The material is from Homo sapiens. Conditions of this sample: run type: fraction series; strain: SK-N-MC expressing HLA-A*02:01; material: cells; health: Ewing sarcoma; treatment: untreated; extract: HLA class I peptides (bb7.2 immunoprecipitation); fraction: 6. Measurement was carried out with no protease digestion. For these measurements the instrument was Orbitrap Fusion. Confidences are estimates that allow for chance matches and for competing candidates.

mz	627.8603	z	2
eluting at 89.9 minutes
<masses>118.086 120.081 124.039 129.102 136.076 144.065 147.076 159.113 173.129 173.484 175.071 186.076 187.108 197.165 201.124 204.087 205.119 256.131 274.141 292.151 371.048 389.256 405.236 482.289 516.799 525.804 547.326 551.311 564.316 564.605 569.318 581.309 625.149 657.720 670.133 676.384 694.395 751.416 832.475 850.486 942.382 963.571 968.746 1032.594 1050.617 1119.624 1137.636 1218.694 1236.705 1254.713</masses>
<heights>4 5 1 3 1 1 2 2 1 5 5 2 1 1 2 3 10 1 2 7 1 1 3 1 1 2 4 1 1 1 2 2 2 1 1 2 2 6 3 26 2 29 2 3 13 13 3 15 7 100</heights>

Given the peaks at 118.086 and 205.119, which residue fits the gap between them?
The peaks are 87.033 apart, matching serine (S) with residue mass 87.032.

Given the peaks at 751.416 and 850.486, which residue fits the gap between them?
The spacing of 99.070 matches valine (V), whose residue mass is 99.068.

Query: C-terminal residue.
Valine (V)

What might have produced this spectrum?
KLFGTFGVISSV
Reliability: 0.99
Next best: none

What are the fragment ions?
* 118.09 = y1 +V
* 205.12 = y2 +S
* 292.15 = y3 +S
* 405.24 = y4 +I
* 389.26 = b3 +KLF
* 547.33 = b5 +GT
* 694.40 = b6 +F
* 751.42 = b7 +G
* 850.49 = b8 +V
* 963.57 = b9 +I
* 482.29 = b9(2+)
* 525.80 = b10(2+) +S
* 1137.64 = b11 +S
* 569.32 = b11(2+)
* 187.11 = y2-H2O
* 274.14 = y3-H2O
* 676.38 = b6-H2O
* 832.48 = b8-H2O
* 1032.59 = b10-H2O
* 516.80 = b10-H2O(2+)
* 1119.62 = b11-H2O
* 1254.71 = parent
* 147.08 = int(SS-CO)
* 173.13 = int(IS-CO)
* 175.07 = int(SS)
* 201.12 = int(IS)
* 120.08 = imm(F)

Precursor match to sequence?
The calculated m/z equals 627.8583; accordingly, the error equals +3.2 ppm.